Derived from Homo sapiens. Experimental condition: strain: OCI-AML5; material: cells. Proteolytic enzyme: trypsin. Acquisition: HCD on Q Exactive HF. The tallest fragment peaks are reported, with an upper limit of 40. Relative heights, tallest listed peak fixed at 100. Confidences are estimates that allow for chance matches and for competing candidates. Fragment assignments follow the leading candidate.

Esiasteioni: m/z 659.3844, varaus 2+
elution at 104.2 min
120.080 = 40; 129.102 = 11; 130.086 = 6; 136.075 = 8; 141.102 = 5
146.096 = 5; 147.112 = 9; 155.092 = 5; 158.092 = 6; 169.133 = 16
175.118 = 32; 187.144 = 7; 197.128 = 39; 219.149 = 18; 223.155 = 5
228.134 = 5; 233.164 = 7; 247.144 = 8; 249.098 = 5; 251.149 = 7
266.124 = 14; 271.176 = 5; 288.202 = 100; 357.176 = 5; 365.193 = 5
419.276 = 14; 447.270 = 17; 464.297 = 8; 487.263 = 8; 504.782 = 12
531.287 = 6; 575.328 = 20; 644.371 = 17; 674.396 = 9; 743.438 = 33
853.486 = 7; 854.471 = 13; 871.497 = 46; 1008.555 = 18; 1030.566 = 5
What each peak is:
175.118 → y(1)+ +R
288.202 → y(2)+ +L
531.287 → y(4)+ +QD
644.371 → y(5)+ +L
743.438 → y(6)+ +V
871.497 → y(7)+ +Q
1008.555 → y(8)+ +H
504.782 → y(8)++
197.128 → b(2)+ +[+26.0157]-LG
447.270 → b(4)+ +LH
575.328 → b(5)+ +Q
674.396 → b(6)+ +V
1030.566 → b(9)+ +LQD
158.092 → y(1)-NH3+
271.176 → y(2)-NH3+
853.486 → y(7)-H2O+
854.471 → y(7)-NH3+
169.133 → a(2)+
419.276 → a(4)+
223.155 → int(LH-CO)
228.134 → int(QV)
251.149 → int(LH)
266.124 → int(HQ)
357.176 → int(LQD)
365.193 → int(HQV)
Peptide call: [+26.0157]-LGLHQVLQDLR
ID confidence: 90%
Mods: an acetaldehyde adduct on the N-terminus; Monoisotopic mass: 1316.7565 Da; Bond coverage: 8 of 10; Protein's organism: Homo sapiens; Neutral mass: 1316.754 Da; Residues the ladder does not order: L1-G2, Q8-D9